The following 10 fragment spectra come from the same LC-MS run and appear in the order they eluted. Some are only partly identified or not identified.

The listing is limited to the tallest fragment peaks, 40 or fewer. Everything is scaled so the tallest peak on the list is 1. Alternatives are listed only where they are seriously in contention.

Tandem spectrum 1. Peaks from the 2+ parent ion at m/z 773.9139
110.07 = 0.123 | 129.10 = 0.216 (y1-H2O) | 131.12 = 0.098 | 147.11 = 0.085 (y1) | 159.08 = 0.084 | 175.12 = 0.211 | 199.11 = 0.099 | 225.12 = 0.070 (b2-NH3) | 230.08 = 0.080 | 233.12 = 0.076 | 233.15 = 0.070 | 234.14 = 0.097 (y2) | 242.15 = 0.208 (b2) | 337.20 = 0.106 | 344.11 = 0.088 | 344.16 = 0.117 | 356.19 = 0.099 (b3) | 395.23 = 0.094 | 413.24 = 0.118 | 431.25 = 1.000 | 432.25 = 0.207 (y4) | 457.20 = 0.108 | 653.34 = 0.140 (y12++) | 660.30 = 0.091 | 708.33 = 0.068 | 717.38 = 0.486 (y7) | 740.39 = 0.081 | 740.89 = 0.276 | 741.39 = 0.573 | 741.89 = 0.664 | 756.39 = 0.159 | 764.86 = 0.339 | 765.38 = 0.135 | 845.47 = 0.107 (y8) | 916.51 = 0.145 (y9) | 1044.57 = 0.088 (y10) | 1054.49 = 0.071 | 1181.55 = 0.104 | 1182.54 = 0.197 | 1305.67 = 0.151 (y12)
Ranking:
1. LQNFQAKPSTPTSK: 0.99
Chemical formula: C68H111N19O22 | Organism: Mus musculus | Order not fixed by the main ion series: L1-Q2, P8-T10, P11-T12

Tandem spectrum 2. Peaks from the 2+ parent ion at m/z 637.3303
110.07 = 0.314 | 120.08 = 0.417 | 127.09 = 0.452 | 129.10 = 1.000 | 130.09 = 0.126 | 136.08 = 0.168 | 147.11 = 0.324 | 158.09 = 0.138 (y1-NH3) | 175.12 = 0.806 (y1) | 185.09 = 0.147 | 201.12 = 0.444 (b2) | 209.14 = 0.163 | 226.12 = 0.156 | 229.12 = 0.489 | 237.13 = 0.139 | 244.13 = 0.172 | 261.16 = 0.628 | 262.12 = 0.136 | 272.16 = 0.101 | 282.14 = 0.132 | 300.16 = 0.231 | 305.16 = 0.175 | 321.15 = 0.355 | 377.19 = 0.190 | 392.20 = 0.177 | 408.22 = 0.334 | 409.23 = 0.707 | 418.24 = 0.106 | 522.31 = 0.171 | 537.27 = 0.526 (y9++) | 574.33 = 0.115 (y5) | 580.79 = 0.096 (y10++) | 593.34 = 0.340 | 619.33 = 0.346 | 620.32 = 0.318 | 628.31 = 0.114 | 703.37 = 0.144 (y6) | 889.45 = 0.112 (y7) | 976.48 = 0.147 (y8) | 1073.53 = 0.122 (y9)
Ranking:
1. LSPSWESSKPR: 0.99
Chemical formula: C56H88N16O18 | Organism: Mus musculus | Order not fixed by the main ion series: S7-P10

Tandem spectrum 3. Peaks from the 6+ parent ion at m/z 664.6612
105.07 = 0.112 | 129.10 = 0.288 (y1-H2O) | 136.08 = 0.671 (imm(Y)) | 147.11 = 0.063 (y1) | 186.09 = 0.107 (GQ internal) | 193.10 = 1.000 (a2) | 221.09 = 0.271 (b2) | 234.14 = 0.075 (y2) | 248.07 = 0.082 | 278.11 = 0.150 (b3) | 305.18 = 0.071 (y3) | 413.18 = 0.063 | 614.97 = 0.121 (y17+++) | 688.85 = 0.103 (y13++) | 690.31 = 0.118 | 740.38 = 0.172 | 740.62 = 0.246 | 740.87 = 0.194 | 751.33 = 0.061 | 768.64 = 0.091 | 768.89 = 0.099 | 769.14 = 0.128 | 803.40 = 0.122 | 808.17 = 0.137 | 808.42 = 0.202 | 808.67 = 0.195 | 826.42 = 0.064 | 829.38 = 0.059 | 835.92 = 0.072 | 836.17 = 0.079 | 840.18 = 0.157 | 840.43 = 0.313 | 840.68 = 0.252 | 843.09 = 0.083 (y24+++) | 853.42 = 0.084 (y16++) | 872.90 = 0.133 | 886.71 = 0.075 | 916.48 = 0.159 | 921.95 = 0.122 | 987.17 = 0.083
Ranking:
1. GYGYGQGAGTLSTDKGESLGIKHEEAPGHRPTTNPNASK: 0.90
Chemical formula: C169H264N52O60 | Organism: Mus musculus | Order not fixed by the main ion series: G1-Y2, Y4-K15, G16-K22, E24-A26, P27-N36

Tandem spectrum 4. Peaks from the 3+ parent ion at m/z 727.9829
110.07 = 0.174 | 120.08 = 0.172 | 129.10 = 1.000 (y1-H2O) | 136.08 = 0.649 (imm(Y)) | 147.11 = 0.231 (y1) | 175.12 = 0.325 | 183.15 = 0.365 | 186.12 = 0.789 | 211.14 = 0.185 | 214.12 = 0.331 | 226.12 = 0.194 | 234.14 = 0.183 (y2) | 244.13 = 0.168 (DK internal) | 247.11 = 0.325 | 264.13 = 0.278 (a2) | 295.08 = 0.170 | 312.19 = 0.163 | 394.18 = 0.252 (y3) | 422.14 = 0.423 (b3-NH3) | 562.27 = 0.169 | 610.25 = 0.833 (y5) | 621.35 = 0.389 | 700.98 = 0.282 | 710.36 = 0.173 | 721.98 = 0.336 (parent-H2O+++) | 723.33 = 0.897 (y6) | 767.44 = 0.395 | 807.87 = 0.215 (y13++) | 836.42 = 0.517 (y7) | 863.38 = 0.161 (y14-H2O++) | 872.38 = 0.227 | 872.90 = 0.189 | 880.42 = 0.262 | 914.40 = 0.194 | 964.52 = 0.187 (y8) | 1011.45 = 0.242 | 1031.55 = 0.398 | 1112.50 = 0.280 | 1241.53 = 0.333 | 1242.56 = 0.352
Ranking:
1. QYM(ox)EEENYDKIISEC(cam)SK: 0.99
Chemical formula: C91H140N22O36S2 | Order not fixed by the main ion series: Q1-E4, E5-D9, S13-E14

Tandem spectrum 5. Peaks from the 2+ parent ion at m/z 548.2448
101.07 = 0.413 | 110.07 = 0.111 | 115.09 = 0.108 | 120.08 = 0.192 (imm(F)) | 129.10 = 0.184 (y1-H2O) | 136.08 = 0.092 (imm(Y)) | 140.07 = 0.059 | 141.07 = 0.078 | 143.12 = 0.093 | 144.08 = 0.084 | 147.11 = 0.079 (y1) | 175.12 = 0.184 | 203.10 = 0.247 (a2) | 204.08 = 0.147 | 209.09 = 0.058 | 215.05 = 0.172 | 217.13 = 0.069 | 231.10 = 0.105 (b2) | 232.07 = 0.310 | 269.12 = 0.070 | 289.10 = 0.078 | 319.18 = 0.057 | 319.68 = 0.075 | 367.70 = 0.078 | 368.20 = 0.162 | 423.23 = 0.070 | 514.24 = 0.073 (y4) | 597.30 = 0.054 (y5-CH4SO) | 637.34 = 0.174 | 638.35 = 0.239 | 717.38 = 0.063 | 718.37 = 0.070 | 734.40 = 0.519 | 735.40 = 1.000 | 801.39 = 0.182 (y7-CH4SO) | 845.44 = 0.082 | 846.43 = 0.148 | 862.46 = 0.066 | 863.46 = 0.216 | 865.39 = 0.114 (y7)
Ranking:
1. TEGFFGM(ox)YK: 0.90
Chemical formula: C51H70N10O15S | Organism: Mus musculus | Order not fixed by the main ion series: T1-E2, G3-F5, G6-Y8

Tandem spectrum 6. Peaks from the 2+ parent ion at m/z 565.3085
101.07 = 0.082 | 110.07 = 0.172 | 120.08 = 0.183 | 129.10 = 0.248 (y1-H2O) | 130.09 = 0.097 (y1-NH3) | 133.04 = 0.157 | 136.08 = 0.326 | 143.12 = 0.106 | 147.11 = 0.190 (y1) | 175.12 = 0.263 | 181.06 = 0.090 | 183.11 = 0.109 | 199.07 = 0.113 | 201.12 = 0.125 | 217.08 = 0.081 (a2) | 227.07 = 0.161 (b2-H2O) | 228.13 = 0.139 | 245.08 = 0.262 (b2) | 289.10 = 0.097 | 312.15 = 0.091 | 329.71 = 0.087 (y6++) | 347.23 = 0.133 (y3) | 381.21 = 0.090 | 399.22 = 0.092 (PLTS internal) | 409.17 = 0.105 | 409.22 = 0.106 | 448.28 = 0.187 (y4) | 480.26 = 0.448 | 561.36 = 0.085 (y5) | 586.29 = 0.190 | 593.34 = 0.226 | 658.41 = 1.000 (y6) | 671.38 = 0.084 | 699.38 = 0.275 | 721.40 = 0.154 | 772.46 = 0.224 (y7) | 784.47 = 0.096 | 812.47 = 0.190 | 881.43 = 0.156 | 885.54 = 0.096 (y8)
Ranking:
1. EDLNPLTSIK: 0.99
Chemical formula: C49H84N12O18 | Organism: Mus musculus | Order not fixed by the main ion series: E1-D2, S8-I9

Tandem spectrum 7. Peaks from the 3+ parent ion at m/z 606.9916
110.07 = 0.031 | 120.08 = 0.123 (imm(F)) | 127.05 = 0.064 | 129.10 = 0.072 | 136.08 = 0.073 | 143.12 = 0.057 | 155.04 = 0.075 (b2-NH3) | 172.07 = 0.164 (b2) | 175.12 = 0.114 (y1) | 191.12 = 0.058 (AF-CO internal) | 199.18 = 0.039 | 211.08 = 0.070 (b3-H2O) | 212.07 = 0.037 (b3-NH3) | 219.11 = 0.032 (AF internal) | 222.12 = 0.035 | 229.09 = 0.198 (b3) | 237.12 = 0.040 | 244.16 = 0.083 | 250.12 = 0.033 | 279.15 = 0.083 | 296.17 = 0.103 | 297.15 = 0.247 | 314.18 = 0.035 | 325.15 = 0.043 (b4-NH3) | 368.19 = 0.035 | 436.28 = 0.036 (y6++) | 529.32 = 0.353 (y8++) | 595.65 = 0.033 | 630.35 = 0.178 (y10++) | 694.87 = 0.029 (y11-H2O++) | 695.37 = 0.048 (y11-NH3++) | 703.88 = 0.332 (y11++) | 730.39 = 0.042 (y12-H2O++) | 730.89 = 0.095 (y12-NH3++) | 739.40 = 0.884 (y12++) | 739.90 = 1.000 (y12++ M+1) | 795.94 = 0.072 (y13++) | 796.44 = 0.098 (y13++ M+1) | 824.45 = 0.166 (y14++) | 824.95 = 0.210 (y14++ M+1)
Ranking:
1. GNGIAFSDGERWKILR: 0.99
Chemical formula: C81H127N25O23 | Organism: Mus musculus | Order not fixed by the main ion series: G1-N2, S7-D8, G9-E10, R11-L15

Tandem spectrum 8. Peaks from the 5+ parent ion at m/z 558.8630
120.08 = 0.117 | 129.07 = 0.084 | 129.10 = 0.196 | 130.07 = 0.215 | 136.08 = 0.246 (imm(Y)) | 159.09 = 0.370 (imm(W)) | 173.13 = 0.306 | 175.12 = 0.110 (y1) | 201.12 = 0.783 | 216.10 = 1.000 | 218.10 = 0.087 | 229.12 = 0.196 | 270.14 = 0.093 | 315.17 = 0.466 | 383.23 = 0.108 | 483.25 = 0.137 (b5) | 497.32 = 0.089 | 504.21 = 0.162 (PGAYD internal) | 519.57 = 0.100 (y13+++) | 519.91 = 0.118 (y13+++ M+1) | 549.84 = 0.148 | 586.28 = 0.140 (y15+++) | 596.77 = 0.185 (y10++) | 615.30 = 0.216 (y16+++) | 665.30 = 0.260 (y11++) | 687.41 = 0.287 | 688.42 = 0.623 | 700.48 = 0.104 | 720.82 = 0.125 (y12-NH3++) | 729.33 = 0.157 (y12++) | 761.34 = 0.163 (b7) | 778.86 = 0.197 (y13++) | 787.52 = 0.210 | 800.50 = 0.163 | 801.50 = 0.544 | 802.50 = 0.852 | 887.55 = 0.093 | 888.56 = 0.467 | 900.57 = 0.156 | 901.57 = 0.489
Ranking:
1. KEPGAYDWSSIVQHAC(cam)ELEGDRSR: 0.90
Chemical formula: C118H180N36O41S | Organism: Mus musculus | Order not fixed by the main ion series: K1-A5, Y6-D7, S10-I11, A15-S23

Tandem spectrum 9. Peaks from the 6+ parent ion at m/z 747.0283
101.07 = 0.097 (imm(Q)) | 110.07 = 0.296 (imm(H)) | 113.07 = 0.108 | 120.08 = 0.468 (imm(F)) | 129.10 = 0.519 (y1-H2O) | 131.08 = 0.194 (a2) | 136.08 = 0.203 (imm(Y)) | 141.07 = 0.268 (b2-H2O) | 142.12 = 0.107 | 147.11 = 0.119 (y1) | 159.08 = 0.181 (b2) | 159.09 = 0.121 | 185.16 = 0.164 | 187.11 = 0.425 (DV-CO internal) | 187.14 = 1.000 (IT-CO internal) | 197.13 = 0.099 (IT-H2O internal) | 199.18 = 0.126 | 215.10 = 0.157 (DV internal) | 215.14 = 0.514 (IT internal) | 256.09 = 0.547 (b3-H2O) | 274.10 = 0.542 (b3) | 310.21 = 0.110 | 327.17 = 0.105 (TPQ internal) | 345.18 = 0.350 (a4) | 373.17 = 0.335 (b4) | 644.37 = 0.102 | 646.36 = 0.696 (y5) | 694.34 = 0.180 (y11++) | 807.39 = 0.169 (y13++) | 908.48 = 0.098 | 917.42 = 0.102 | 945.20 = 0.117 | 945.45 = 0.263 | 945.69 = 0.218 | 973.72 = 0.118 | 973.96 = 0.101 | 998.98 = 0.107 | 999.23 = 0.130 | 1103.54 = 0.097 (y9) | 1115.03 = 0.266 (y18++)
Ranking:
1. GTDVITLLNTVHYDSDQFKTPQEFNPEHFLDDNHSFKK: 0.60

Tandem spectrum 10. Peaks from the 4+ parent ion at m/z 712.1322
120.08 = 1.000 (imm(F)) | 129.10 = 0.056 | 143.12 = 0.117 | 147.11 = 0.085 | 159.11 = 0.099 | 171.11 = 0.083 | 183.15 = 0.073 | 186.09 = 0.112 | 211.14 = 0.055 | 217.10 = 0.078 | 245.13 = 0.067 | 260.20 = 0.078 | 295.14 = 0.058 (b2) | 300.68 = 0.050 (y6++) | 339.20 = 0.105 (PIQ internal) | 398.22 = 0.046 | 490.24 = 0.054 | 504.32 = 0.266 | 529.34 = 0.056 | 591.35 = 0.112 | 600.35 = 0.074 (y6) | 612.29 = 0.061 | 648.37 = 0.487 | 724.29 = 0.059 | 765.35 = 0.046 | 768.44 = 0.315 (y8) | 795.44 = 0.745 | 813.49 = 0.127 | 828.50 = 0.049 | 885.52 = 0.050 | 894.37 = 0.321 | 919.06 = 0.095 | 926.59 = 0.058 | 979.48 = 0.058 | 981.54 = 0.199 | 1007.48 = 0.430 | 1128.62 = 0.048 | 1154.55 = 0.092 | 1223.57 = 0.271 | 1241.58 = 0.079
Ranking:
1. FFIVNIDSLSSSSSAAPIQIPAPASVAR: 0.60

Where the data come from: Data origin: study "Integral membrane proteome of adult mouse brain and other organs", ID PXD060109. Taxonomy: Mus musculus. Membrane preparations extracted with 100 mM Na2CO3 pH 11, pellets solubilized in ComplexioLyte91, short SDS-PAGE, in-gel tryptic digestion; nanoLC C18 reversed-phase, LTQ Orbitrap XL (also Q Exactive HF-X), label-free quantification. Protease used: trypsin.